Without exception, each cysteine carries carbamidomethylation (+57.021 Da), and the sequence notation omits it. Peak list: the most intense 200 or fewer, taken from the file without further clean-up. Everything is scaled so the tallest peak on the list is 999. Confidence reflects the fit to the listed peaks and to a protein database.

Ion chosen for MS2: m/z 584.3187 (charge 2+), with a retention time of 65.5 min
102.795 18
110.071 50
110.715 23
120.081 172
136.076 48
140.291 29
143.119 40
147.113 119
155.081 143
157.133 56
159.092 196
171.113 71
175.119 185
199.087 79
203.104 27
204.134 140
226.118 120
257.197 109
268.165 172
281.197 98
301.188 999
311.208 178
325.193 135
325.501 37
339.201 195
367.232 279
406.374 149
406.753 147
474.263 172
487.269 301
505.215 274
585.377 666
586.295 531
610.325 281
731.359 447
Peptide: APGLVGWWPGK
Estimated probability: 0.99
Modifications: none
Matched intensity: 40%
Cleavages seen: 6 of 10
Organism: Chlamydomonas reinhardtii
Observed mass: 1166.623 Da
Residues the ladder does not order: A1-G3, V5-W7
Assignments: 301.188 y3; 487.269 y4; 367.232 PGLV internal; 159.092 imm. W; 339.201 b4; 311.208 a4; 268.165 PGL internal; 204.134 y2; 226.118 b3; 147.113 y1

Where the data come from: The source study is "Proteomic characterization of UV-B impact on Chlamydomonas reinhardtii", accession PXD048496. The sample is from Chlamydomonas reinhardtii. Conditions of this sample: material: cells, membrane-enriched pellet; treatment: control (UV-B blocked); time: 16 h; medium: High Salt Medium. Proteins were cut into peptides with trypsin. Tandem mass spectra were obtained on Q Exactive HF.